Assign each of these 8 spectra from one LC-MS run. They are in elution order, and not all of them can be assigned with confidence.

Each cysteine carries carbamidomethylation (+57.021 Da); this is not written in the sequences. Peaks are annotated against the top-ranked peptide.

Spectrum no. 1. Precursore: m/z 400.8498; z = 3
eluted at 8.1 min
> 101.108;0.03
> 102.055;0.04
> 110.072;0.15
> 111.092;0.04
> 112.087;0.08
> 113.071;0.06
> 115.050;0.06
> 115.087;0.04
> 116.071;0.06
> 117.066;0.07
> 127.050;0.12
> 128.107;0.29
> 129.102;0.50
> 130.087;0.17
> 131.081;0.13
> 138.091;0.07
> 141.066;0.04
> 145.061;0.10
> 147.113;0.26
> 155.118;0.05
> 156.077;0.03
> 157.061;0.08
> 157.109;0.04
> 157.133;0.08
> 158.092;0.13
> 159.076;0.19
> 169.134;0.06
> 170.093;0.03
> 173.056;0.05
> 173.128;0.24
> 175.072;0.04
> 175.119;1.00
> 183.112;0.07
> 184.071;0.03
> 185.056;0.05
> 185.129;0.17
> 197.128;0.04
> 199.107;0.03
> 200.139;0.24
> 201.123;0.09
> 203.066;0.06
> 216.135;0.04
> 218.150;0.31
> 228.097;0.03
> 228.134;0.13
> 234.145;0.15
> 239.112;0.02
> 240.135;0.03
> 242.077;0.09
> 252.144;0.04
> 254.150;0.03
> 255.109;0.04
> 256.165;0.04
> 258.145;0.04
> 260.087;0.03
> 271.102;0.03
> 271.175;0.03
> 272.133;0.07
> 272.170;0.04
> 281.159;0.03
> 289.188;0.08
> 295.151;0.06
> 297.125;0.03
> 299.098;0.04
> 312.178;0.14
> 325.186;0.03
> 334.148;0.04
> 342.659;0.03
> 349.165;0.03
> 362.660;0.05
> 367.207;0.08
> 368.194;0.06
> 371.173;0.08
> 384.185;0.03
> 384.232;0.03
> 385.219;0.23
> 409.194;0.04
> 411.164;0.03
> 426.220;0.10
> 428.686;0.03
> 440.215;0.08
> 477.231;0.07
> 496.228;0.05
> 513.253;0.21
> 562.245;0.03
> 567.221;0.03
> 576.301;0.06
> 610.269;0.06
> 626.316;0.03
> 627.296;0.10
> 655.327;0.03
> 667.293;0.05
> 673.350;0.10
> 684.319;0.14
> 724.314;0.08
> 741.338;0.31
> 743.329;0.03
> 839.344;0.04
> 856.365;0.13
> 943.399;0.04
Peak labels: 175.119 y1, 312.178 y2, 426.220 y3, 513.253 y4, 627.296 y5, 684.319 y6, 342.659 y6 2+, 741.338 y7, 371.173 y7 2+, 856.365 y8, 428.686 y8 2+, 943.399 y9, 201.123 b2, 258.145 b3, 157.109 y1-H2O, 158.092 y1-NH3, 295.151 y2-NH3, 409.194 y3-NH3, 496.228 y4-NH3, 610.269 y5-NH3, 667.293 y6-NH3, 334.148 y6-NH3 2+, 724.314 y7-NH3, 362.660 y7-NH3 2+, 839.344 y8-NH3, 183.112 b2-H2O, 240.135 b3-H2O, 173.128 a2, 242.077 internal GSD-H2O, 260.087 internal GSD, 110.072 immonium H, 112.087 immonium R-NH3
Top candidate: VTGSDGGNSNHR - 0.99
Molecular formula: C45H73N19O20
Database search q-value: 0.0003

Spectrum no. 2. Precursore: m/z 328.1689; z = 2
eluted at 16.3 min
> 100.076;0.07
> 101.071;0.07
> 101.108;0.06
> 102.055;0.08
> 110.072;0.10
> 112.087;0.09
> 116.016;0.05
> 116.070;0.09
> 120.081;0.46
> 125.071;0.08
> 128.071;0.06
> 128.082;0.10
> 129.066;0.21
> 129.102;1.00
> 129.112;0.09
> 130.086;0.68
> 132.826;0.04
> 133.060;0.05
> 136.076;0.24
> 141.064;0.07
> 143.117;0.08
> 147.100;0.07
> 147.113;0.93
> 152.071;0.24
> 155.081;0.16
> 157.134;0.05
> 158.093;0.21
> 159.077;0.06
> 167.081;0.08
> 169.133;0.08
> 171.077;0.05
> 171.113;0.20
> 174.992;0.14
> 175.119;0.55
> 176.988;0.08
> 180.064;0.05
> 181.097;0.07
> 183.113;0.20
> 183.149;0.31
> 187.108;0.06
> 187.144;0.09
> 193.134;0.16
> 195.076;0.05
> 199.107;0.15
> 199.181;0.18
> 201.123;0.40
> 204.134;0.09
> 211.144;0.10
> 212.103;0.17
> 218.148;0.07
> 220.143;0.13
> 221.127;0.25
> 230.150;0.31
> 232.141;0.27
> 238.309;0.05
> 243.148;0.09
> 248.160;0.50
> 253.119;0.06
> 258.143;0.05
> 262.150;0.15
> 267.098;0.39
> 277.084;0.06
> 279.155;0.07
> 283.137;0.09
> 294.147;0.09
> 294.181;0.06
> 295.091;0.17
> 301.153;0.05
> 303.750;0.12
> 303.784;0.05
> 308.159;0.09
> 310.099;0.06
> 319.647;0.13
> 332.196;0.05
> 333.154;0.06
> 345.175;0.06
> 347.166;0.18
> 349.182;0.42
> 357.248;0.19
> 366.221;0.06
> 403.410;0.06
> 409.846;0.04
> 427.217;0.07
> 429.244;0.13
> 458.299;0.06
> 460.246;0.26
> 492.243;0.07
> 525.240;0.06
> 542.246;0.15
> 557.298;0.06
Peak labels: -
Top candidate: not identified

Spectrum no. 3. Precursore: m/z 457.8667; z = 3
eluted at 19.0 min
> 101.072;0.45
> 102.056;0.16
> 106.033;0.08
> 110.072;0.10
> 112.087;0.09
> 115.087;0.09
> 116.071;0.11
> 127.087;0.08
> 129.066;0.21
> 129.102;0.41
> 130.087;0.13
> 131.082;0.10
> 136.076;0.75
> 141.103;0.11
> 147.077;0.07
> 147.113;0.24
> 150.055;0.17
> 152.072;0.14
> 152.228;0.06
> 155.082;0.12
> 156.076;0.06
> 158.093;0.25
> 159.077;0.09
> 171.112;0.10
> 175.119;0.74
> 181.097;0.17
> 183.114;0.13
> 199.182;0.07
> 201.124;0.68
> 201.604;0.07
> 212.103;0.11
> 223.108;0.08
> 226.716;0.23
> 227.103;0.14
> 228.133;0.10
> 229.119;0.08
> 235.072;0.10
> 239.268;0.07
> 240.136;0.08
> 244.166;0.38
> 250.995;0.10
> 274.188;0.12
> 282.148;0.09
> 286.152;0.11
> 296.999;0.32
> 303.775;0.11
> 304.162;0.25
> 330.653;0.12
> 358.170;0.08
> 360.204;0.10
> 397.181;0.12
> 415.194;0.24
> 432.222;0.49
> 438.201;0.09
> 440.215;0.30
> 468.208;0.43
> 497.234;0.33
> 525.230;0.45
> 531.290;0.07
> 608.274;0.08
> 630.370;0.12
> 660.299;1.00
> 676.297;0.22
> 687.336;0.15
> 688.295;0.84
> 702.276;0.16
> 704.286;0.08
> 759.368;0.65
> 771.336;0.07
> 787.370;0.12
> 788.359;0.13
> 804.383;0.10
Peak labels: -
Top candidate: unidentified

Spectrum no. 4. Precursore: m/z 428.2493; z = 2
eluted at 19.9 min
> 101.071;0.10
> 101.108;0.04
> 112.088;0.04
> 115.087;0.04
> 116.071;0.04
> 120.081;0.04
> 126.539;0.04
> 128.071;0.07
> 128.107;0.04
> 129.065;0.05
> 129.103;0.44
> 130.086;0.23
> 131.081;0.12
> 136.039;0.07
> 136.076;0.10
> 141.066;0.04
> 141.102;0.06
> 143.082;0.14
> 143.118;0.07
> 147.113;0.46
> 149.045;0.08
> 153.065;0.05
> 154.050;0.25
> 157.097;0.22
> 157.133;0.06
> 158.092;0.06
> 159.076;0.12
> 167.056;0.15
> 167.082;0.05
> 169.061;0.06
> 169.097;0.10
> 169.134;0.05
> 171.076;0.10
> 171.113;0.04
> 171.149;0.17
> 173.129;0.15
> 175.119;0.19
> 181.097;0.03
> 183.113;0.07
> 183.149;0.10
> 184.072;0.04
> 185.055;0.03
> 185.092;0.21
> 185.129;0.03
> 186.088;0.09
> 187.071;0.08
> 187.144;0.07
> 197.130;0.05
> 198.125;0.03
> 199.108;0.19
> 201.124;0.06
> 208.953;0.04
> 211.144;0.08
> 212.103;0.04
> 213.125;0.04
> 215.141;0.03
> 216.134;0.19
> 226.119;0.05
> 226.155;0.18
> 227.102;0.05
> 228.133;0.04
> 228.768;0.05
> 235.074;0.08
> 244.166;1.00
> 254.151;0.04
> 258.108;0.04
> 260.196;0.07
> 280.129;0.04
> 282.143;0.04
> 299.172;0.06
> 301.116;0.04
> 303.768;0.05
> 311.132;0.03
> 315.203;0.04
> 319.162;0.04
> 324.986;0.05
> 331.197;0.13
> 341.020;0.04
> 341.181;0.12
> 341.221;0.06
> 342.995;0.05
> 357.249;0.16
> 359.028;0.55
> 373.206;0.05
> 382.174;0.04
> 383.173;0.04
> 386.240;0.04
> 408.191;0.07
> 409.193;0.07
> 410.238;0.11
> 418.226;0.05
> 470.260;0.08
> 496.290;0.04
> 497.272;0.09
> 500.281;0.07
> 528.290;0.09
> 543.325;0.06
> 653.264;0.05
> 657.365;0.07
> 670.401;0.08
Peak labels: 147.113 y1, 244.166 y2, 341.221 y3, 470.260 y4, 386.240 b3, 129.103 y1-H2O, 130.086 y1-NH3, 226.155 y2-H2O, 497.272 b4-H2O, 101.108 a1
Top candidate: KKEEPPK - 0.40

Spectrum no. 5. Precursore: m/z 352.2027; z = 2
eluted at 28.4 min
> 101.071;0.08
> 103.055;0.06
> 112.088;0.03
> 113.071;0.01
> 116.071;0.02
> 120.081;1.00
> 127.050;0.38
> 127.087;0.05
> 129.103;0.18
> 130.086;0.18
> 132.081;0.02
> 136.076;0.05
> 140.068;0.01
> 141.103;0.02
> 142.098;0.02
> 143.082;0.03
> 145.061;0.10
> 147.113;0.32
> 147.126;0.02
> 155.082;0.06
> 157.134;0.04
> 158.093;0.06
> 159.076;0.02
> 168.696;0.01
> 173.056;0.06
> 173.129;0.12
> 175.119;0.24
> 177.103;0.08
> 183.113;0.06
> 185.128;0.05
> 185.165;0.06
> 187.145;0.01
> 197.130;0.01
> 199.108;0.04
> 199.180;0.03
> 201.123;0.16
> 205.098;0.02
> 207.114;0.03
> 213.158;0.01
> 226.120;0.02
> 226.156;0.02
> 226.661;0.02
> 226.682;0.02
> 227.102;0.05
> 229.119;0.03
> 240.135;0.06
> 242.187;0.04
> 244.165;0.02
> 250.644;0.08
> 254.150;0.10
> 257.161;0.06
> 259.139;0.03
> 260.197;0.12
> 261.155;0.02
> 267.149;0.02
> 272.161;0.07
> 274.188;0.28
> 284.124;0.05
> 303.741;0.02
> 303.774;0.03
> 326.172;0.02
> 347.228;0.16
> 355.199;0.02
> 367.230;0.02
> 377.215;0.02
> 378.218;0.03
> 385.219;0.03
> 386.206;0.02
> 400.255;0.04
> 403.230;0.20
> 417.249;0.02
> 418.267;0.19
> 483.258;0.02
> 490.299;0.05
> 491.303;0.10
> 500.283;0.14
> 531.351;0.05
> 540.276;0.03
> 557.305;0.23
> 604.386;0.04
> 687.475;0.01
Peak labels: 147.113 y1, 260.197 y2, 347.228 y3, 418.267 y4, 531.351 y5, 173.056 b2, 129.103 y1-H2O, 130.086 y1-NH3, 242.187 y2-H2O, 400.255 y4-H2O, 201.123 y4-NH3 2+, 145.061 a2, 254.150 internal LAS-H2O, 272.161 internal LAS
Top candidate: GDLASLK - 0.85
Molecular formula: C30H54N8O11
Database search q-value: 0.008

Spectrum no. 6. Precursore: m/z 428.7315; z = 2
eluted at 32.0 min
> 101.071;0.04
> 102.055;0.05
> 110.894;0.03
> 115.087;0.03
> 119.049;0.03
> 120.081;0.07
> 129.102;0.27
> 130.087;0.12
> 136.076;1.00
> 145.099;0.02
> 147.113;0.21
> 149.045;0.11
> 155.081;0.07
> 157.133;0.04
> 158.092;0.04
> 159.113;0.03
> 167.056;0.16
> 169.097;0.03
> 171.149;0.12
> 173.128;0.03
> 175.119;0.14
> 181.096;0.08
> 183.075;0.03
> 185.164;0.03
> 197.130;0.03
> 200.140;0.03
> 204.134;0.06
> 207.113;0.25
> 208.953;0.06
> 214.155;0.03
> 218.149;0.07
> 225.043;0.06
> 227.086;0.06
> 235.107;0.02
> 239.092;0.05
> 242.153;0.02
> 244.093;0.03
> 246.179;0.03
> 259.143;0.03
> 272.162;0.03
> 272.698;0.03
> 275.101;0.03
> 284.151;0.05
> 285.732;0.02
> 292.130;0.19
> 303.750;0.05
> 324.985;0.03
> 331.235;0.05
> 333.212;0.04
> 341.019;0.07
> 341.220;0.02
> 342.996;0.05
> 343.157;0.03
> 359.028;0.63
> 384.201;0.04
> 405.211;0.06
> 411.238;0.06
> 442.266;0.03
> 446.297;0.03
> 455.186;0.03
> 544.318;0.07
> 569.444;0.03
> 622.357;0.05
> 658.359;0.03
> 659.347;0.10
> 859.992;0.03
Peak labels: 147.113 y1, 218.149 y2, 331.235 y3, 622.357 y5, 235.107 b2, 129.102 y1-H2O, 130.087 y1-NH3, 200.140 y2-H2O, 442.266 y4-NH3, 207.113 a2, 405.211 internal YQL, 101.071 immonium Q, 136.076 immonium Y
Top candidate: AYYQLAK - 0.55

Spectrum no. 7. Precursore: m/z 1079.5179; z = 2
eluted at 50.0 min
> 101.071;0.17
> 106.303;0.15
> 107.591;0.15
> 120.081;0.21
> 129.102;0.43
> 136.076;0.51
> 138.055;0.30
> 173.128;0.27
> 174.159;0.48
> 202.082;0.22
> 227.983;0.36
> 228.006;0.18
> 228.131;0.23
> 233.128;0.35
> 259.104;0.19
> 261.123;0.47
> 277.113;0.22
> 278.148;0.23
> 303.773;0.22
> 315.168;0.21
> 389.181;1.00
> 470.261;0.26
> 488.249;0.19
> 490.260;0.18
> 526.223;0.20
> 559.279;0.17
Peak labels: -
Top candidate: no reliable match

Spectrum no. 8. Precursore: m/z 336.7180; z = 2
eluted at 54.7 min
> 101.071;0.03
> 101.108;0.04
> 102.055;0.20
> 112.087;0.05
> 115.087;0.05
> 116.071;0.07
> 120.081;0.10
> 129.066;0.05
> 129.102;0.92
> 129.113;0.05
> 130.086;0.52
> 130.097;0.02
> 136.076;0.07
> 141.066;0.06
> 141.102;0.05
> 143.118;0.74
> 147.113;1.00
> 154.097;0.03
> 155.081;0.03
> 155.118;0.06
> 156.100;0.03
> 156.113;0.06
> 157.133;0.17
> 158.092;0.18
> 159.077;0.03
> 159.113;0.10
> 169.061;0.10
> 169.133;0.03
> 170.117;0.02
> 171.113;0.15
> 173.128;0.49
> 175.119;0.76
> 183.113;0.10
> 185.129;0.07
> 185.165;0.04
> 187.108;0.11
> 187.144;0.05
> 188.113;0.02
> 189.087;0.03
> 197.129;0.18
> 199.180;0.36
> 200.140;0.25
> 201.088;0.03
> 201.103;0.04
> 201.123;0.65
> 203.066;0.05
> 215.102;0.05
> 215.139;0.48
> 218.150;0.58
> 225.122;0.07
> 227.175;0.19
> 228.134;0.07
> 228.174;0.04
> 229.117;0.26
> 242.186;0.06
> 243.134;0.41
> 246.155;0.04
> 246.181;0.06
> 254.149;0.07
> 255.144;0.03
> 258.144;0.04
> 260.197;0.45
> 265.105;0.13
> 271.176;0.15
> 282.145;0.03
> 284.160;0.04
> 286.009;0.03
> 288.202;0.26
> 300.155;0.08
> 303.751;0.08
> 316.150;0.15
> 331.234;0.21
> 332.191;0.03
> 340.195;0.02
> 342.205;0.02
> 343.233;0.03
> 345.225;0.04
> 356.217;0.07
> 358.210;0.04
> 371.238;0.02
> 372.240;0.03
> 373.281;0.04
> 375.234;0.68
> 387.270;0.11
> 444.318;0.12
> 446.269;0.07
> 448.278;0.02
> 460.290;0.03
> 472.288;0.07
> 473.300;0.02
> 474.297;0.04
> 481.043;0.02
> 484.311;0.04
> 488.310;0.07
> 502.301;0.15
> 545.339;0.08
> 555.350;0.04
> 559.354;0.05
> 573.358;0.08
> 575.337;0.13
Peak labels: -
Top candidate: unassigned

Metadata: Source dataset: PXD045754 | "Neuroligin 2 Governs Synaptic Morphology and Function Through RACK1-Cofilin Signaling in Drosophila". Origin (species): Drosophila melanogaster. The study asks how Drosophila Neuroligin 2 (DNlg2) controls F-actin assembly at the neuromuscular junction. Mass spectrometry was used to find DNlg2-interacting proteins. One experiment used GFP-Trap pull-down of EGFP-tagged DNlg2 against a GFP-only control. The other used GST pull-downs of the extracellular and intracellular DNlg2 fragments incubated with adult fly head lysate. Pull-down of protein complexes from Drosophila adult head lysates with GFP-Trap agarose or GST antibody plus Protein A/G agarose; trypsin digestion; LC-MS/MS on Q Exactive; searched against UniProt Drosophila proteins. Sample conditions: extract: affinity pull-down. Protease for the digest: trypsin. These are HCD spectra acquired on Q Exactive.